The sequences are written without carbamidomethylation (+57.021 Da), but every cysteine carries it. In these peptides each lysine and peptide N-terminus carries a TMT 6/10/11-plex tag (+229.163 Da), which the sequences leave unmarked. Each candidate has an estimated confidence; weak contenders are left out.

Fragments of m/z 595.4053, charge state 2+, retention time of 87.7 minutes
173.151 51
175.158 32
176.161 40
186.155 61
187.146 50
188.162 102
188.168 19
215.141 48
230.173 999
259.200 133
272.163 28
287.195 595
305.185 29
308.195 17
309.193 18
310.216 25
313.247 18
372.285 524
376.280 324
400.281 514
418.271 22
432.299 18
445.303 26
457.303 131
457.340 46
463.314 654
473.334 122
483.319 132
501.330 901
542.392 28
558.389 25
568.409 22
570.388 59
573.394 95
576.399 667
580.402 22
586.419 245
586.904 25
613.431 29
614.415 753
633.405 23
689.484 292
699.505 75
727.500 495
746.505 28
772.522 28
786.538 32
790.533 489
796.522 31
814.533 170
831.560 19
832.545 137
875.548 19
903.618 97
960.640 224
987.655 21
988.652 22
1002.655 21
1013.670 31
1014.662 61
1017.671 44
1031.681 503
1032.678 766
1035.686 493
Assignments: 376.280 (y1 +K) | 463.314 (y2 +S) | 576.399 (y3 +L) | 689.484 (y4 +I) | 790.533 (y5 +T) | 903.618 (y6 +I) | 287.195 (b1 +G) | 400.281 (b2 +I) | 501.330 (b3 +T) | 614.415 (b4 +I) | 727.500 (b5 +L) | 814.533 (b6 +S) | 445.303 (y2-H2O) | 558.389 (y3-H2O) | 772.522 (y5-H2O) | 483.319 (b3-H2O) | 796.522 (b6-H2O) | 259.200 (a1) | 372.285 (a2) | 473.334 (a3) | 586.419 (a4) | 699.505 (a5) | 786.538 (a6) | 187.146 (IT-CO internal) | 215.141 (IT internal) | 230.173 (intact tag)
Match: GITILSK
Estimated confidence: very high
Close rivals: none found
Modified residues: only the fixed ones; Calculated mass: 1188.7848 Da; Bond coverage: 6 of 6; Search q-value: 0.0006; Protein's organism: Desulfitobacterium hafniense; Observed mass: 1188.796 Da; Stretches of unproven order: none

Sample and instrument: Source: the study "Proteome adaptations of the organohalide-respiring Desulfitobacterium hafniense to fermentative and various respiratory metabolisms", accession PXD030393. The sample material stems from Desulfitobacterium hafniense DCB-2. The proteins were cleaved with trypsin. The instrument in this experiment was Orbitrap Fusion Lumos; ions were fragmented by HCD.